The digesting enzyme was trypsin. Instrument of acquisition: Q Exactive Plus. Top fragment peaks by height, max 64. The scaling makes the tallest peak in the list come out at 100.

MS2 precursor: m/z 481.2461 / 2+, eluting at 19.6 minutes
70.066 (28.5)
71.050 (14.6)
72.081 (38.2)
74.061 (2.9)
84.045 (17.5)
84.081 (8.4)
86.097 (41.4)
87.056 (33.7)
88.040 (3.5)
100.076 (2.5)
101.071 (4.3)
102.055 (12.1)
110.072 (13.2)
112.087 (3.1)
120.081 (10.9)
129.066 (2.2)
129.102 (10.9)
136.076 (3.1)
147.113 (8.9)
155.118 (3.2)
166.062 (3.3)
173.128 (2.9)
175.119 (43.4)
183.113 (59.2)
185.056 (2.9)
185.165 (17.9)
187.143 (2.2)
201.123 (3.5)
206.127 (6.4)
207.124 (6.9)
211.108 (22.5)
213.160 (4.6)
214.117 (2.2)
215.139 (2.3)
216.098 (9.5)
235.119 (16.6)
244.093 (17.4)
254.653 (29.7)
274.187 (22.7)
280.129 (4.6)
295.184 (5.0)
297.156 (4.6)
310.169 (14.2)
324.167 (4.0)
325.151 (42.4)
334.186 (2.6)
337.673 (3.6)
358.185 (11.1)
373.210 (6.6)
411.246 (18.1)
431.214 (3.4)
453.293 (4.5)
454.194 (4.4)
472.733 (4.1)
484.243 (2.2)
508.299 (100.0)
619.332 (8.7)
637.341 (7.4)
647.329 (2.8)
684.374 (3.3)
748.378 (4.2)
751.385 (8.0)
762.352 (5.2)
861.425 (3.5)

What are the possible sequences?
[Gln->pyro-Glu]-QVNEPHVR (99%)

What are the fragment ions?
Imm-P: 70.07
Imm-V: 72.08
a1: 84.05
Imm-N: 87.06
Imm-Q: 101.07
Imm-E: 102.06
Imm-H: 110.07
Imm-R-NH3: 112.09
y1: 175.12
a2: 183.11
int(PH-CO): 207.12
b2: 211.11
int(VN): 214.12
int(NE-CO): 216.10
int(PH): 235.12
int(NE): 244.09
y4++: 254.65
y2: 274.19
a3: 297.16
y5-H2O++: 310.17
b3: 325.15
int(PHV): 334.19
y3: 411.25
b4: 454.19
precursor-NH3++: 472.73
y4: 508.30
y5-H2O: 619.33
y5: 637.34
y6: 751.39

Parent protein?
Collagen alpha-1(VI) chain (COL6A1, A0A8C0Z1U8), residues 975 to 982.